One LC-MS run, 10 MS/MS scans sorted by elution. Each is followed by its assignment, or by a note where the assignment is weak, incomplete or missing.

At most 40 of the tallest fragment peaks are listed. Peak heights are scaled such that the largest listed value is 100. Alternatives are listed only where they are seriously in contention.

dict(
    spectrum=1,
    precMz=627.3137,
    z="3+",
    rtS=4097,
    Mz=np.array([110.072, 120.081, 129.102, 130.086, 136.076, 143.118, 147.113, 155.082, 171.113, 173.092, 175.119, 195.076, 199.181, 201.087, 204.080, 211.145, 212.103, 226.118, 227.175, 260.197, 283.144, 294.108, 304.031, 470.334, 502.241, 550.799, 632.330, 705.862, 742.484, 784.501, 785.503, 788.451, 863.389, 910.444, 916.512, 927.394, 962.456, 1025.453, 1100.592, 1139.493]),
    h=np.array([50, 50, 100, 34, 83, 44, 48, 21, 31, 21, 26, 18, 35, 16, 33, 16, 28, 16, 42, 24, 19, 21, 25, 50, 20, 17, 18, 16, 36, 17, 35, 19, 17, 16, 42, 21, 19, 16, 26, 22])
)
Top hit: NPGEAFYDNEGSKPILK at M+1 - 99%
Explained intensity: 45%; Bonds covered: 8 of 16; Stretches of unproven order: N1-P2, G3-A5, D8-E10, G11-K13, P14-I15
Assigned peaks:
147.11	y1 +K
260.20	y2 +L
470.33	y4 +PI
742.48	y7 +GSK
1100.59	y10 +DNE
550.80	y10²⁺
632.33	y11²⁺ +Y
705.86	y12²⁺ +F
212.10	b2 +NP
129.10	y1-H2O
130.09	y1-NH3
195.08	b2-NH3
120.08	Imm-F
136.08	Imm-Y

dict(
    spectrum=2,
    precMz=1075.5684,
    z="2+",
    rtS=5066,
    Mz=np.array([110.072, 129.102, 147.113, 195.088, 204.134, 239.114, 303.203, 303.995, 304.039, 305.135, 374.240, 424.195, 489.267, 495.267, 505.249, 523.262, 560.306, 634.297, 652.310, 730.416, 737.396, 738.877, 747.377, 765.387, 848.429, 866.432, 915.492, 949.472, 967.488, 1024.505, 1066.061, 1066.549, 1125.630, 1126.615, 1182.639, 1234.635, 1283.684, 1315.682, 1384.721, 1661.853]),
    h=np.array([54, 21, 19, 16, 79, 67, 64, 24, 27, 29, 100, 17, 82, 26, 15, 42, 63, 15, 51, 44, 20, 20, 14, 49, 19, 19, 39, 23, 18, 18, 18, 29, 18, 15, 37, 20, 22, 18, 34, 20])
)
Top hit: HTQGVEITTGPLGQGIAN(+0.98)AVGK at M+1 - 90%
Explained intensity: 89%; Bonds covered: 17 of 21; Stretches of unproven order: H1-T2, Q3-G4, P11-L12, G13-Q14
Assigned peaks:
147.11	y1 +K
204.13	y2 +G
303.20	y3 +V
374.24	y4 +A
489.27	y5 +N(+0.98)
560.31	y6 +A
730.42	y8 +GI
915.49	y10 +GQ
1125.63	y12 +PL
1182.64	y13 +G
1283.68	y14 +T
1384.72	y15 +T
239.11	b2 +HT
424.20	b4 +QG
523.26	b5 +V
652.31	b6 +E
765.39	b7 +I
866.43	b8 +T
967.49	b9 +T
1024.51	b10 +G
1234.64	b12 +PL
738.88	b15²⁺ +GQG
129.10	y1-H2O
505.25	b5-H2O
634.30	b6-H2O
747.38	b7-H2O
848.43	b8-H2O
949.47	b9-H2O
495.27	a5
737.40	a7
1066.06	precursor-H2O²⁺
1066.55	precursor-NH3²⁺
110.07	Imm-H

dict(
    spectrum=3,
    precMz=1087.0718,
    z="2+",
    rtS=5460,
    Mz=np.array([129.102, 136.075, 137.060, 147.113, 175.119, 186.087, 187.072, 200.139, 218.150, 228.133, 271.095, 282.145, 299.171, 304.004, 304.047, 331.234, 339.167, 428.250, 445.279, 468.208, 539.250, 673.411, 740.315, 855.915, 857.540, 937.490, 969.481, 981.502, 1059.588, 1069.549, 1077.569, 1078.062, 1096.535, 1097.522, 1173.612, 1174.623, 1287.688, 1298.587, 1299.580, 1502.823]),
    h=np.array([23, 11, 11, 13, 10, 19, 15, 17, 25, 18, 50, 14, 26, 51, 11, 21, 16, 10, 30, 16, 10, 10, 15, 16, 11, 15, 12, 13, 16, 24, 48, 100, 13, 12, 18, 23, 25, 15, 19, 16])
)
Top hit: QGIGEANSKLDSDIANLNLAK at M+2 - 85%
Explained intensity: 62%; Bonds covered: 7 of 20; Stretches of unproven order: Q1-G2, G4-L10, D11-L17
Assigned peaks:
147.11	y1 +K
218.15	y2 +A
331.23	y3 +L
445.28	y4 +N
1173.61	y11
186.09	b2 +QG
299.17	b3 +I
129.10	y1-H2O
200.14	y2-H2O
428.25	y4-NH3
282.15	b3-NH3
339.17	b4-NH3
468.21	b5-NH3
539.25	b6-NH3
740.32	b8-NH3
981.50	b10-NH3
1096.54	b11-NH3
1298.59	b13-NH3
1077.57	precursor-NH3²⁺
228.13	internal GIG
1078.06	precursor-NH3²⁺ 13C
1174.62	y11 13C
1299.58	b13-NH3 13C

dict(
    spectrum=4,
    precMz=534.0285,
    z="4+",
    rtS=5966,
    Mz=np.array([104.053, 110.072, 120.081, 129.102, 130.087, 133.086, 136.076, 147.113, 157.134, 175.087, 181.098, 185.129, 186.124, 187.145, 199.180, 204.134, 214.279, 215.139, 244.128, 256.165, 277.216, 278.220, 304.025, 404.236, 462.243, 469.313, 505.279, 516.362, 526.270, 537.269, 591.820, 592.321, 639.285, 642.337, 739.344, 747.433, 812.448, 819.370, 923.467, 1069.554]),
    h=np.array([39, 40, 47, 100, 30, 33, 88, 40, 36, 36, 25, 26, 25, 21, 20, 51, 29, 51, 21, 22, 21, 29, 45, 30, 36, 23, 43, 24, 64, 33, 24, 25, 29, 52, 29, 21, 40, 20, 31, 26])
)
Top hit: MDKYTPTIIEQGIHGMIGK at M+1 - 90%
Explained intensity: 63%; Bonds covered: 8 of 18; Stretches of unproven order: M1-T5, P6-I8, E10-Q11, G12-I13, G15-I17
Assigned peaks:
147.11	y1 +K
204.13	y2 +G
505.28	y5 +GMI
642.34	y6 +H
812.45	y8 +GI
1069.55	y10 +EQ
591.82	y11²⁺ +I
639.29	b5
129.10	y1-H2O
130.09	y1-NH3
186.12	y2-H2O
923.47	y9-NH3
462.24	y9-NH3²⁺
526.27	y10-H2O²⁺
819.37	b7-H2O
187.15	internal TI-CO
215.14	internal TI
244.13	internal DK
104.05	Imm-M
110.07	Imm-H
136.08	Imm-Y
592.32	y11²⁺ 13C

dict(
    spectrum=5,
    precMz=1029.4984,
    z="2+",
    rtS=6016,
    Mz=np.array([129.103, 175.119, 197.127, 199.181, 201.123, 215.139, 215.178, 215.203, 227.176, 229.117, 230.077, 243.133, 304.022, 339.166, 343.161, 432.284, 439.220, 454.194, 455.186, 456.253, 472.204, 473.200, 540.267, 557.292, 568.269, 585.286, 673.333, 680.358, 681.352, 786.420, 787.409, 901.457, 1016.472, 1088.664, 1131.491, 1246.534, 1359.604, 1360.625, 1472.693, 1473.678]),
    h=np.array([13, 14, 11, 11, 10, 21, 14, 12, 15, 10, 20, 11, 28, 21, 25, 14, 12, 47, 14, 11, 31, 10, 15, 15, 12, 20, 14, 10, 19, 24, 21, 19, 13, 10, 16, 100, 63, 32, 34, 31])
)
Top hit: ELNDILIN(+0.98)DDDLQQQNR at M+1 - 90%
Explained intensity: 69%; Bonds covered: 11 of 16; Stretches of unproven order: E1-L2, N3-D4, Q13-N16
Assigned peaks:
175.12	y1 +R
673.33	y5
786.42	y6 +L
901.46	y7 +D
1016.47	y8 +D
1131.49	y9 +D
1246.53	y10 +N(+0.98)
1359.60	y11 +I
1472.69	y12 +L
243.13	b2 +EL
472.20	b4 +ND
585.29	b5 +I
339.17	b3-H2O
454.19	b4-H2O
680.36	b6-H2O
681.35	b6-NH3
215.14	a2
557.29	a5
199.18	internal IL-CO
201.12	internal DI-CO
227.18	internal IL
229.12	internal DI
230.08	internal ND
343.16	internal LND

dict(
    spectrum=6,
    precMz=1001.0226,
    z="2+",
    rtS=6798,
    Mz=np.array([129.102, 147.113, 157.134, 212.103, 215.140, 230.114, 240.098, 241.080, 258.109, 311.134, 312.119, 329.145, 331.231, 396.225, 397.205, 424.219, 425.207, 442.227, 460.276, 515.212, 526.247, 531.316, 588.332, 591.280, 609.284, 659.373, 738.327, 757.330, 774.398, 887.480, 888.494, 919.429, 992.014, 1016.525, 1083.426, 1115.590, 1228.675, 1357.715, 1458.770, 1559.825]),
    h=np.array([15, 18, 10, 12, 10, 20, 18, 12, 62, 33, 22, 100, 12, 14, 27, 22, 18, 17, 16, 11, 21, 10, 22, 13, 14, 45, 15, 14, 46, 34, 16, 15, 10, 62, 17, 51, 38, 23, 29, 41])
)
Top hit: QEAITTELVEIN(+0.98)AGAEAIK - 99%
Explained intensity: 82%; Bonds covered: 16 of 18; Stretches of unproven order: Q1-E2, A17-I18
Assigned peaks:
147.11	y1 +K
331.23	y3 +AI
460.28	y4 +E
531.32	y5 +A
588.33	y6 +G
659.37	y7 +A
774.40	y8 +N(+0.98)
887.48	y9 +I
1016.53	y10 +E
1115.59	y11 +V
1228.68	y12 +L
1357.72	y13 +E
1458.77	y14 +T
1559.83	y15 +T
258.11	b2 +QE
329.15	b3 +A
442.23	b4 +I
129.10	y1-H2O
240.10	b2-H2O
241.08	b2-NH3
311.13	b3-H2O
312.12	b3-NH3
424.22	b4-H2O
425.21	b4-NH3
526.25	b5-NH3
230.11	a2
992.01	precursor-H2O²⁺
215.14	internal IT

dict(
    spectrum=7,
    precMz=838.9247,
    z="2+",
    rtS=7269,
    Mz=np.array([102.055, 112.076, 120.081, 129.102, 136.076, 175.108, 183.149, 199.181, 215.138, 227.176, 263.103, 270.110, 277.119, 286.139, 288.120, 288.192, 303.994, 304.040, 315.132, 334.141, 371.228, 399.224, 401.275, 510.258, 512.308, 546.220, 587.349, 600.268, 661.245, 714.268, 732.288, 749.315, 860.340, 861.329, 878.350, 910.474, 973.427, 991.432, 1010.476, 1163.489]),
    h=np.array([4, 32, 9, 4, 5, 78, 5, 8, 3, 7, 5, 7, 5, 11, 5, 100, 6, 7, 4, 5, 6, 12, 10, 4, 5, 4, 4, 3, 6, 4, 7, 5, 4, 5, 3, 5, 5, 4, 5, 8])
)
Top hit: no peptide assigned

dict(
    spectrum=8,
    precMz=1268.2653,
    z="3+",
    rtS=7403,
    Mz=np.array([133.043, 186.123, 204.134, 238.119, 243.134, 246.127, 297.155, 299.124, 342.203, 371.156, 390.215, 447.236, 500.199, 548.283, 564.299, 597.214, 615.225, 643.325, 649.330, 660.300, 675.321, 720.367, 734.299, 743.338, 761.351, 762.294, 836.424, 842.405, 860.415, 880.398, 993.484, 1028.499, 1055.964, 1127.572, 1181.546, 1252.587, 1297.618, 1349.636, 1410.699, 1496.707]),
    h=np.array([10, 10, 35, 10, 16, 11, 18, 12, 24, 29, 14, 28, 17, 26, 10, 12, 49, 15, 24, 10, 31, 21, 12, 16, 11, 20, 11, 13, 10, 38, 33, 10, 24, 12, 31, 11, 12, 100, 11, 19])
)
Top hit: LATPAQFSETVSAVC(+57.02)LP(+15.99)SADEDFPAGMLC(+57.02)ATTGWGK at M+1 - 65% / LATP(+15.99)AQFSETVSAVC(+57.02)LPSADEDFPAGMLC(+57.02)ATTGWGK at M+1 - 25%
The peaks do not settle the modification site.
Assigned peaks under the best match:
204.13	y2 +GK
390.22	y3 +W
447.24	y4 +G
548.28	y5 +T
649.33	y6 +T
720.37	y7 +A
880.40	y8 +C(+57.02)
993.48	y9 +L
1181.55	y11 +GM
1252.59	y12 +A
1349.64	y13 +P
675.32	y13²⁺
1496.71	y14 +F
186.12	y2-H2O
1028.50	b10-H2O
1127.57	b11-H2O
297.16	internal PAQ
660.30	internal PAQFSE
133.04	Imm-C(cam)

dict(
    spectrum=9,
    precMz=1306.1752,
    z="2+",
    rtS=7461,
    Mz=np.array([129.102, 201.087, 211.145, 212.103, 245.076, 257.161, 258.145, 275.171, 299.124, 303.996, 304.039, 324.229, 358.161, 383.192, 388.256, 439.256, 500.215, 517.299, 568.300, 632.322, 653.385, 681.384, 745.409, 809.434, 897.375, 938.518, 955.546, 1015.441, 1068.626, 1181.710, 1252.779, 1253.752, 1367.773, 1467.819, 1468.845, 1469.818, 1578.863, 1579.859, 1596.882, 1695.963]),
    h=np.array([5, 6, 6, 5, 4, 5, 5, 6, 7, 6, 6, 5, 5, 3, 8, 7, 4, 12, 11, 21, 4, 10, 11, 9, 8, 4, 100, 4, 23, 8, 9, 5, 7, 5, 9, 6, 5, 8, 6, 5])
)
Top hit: EALSDGPNMVQTN(+0.98)ALLPLIDELQK at M+1 - 90%
Explained intensity: 83%; Bonds covered: 13 of 23; Stretches of unproven order: E1-A2, L3-M9, N13-A14, P17-L18, Q23-K24
Assigned peaks:
275.17	y2 +QK
388.26	y3 +L
517.30	y4 +E
632.32	y5 +D
745.41	y6 +I
955.55	y8 +PL
1068.63	y9 +L
1181.71	y10 +L
1367.77	y12 +N(+0.98)A
1468.85	y13 +T
1596.88	y14 +Q
1695.96	y15 +V
201.09	b2 +EA
129.10	y1-H2O
257.16	y2-H2O
258.15	y2-NH3
938.52	y8-NH3
1578.86	y14-H2O
1579.86	y14-NH3
383.19	b4-H2O
897.38	b9-H2O
211.15	internal LP
212.10	internal PN
245.08	internal DE
324.23	internal LLP
358.16	internal IDE
439.26	internal PLID
568.30	internal PLIDE
681.38	internal PLIDEL

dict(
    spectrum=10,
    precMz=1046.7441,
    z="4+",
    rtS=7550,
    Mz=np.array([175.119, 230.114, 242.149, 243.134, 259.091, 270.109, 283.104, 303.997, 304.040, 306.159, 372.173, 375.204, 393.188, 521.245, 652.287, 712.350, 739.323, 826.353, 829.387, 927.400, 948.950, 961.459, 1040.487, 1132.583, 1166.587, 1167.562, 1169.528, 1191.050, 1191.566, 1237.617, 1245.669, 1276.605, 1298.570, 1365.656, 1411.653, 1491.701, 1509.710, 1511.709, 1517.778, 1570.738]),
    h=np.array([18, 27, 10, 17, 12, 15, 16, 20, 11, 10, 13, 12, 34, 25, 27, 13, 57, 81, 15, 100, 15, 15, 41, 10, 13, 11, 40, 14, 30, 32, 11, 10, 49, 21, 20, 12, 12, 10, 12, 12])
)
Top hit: ASELEEAVSHLAQGSTSQASSLEQTASAIEEITSSMQSMR at M+2 - 90%
Explained intensity: 76%; Bonds covered: 18 of 39; Stretches of unproven order: A1-V8, S9-L11, G14-S15, T16-A19, S20-A28
Assigned peaks:
175.12	y1 +R
306.16	y2 +M
393.19	y3 +S
521.25	y4 +Q
652.29	y5 +M
739.32	y6 +S
826.35	y7 +S
927.40	y8 +T
1040.49	y9 +I
1169.53	y10 +E
1298.57	y11 +E
1411.65	y12 +I
829.39	b8
1166.59	b11 +SHL
1237.62	b12 +A
1365.66	b13 +Q
1509.71	b15 +GS
948.95	b19²⁺
270.11	b3-H2O
1491.70	b15-H2O
230.11	internal QT
243.13	internal EL
259.09	internal EE
372.17	internal ELE

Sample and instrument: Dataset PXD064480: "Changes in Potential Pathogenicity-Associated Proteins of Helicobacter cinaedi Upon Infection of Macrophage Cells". The origin of the sample is Helicobacter cinaedi CCUG 18818 = ATCC BAA-847. Conditions of this sample: strain: ATCC BAA-847. The peptides come from proteins digested with trypsin. Instrument = Q Exactive HF.